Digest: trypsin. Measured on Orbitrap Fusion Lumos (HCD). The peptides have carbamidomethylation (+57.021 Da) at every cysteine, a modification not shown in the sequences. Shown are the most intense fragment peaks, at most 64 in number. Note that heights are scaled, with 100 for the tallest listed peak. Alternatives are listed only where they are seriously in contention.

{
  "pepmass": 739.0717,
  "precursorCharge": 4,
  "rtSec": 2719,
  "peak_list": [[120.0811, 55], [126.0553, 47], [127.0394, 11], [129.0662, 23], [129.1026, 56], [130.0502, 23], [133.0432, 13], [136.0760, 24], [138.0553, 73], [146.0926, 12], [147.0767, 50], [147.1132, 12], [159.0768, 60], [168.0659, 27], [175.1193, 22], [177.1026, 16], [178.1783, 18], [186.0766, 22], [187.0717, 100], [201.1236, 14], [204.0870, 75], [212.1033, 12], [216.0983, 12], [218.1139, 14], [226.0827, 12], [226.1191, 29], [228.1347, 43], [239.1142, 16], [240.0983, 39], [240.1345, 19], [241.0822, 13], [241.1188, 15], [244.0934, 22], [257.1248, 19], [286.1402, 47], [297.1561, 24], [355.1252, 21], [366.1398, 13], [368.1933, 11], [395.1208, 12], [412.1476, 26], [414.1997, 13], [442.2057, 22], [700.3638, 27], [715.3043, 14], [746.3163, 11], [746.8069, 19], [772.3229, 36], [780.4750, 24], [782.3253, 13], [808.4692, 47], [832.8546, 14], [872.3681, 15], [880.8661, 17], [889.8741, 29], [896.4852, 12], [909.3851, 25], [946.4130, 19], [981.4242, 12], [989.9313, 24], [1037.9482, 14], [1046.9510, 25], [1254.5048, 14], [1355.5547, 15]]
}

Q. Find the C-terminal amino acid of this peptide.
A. Glutamine, Q.

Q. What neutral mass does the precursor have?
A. Using (m/z − 1.00728) × 4, the mass is 2952.258 Da.

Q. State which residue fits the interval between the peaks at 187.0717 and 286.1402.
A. The residue mass of valine (V) is 99.0684, which matches the gap of 99.0685.

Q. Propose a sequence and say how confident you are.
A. DAVQQDGFNSLNTAHTTEN[Deamidated]HGTGN[Deamidated]HSAQ, probability 0.90

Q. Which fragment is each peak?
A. 120.0811 [imm(F)], 129.0662 [y1-H2O], 130.0502 [y1-NH3], 147.0767 [y1], 159.0768 [a2], 187.0717 [b2], 201.1236 [int(SL)], 216.0983 [int(NT)], 218.1139 [y2], 228.1347 [int(VQ)], 239.1142 [int(HT)], 244.0934 [int(QD)], 257.1248 [int(QQ)], 286.1402 [b3], 414.1997 [b4], 442.2057 [y4], 715.3043 [y7], 746.8069 [y14^2], 772.3229 [y8], 782.3253 [y15^2], 832.8546 [y16^2], 880.8661 [y17-H2O^2], 889.8741 [y17^2], 909.3851 [y9], 946.4130 [y18^2], 981.4242 [y19-NH3^2], 989.9313 [y19^2], 1037.9482 [y20-H2O^2], 1046.9510 [y20^2], 1254.5048 [y12], 1355.5547 [y13]

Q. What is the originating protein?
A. Serine/threonine-protein phosphatase 2B catalytic subunit beta isoform (Ppp3cb, P48453, Mus musculus), residues 498 to 525.

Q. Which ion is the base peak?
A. At m/z 187.0717: b2, corresponding to the first 2 residues (DA), charge 1+.

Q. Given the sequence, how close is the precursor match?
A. The m/z should be 739.0699 in theory, so the error is +2.4 ppm.

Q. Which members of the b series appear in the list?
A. b2, b3 and b4.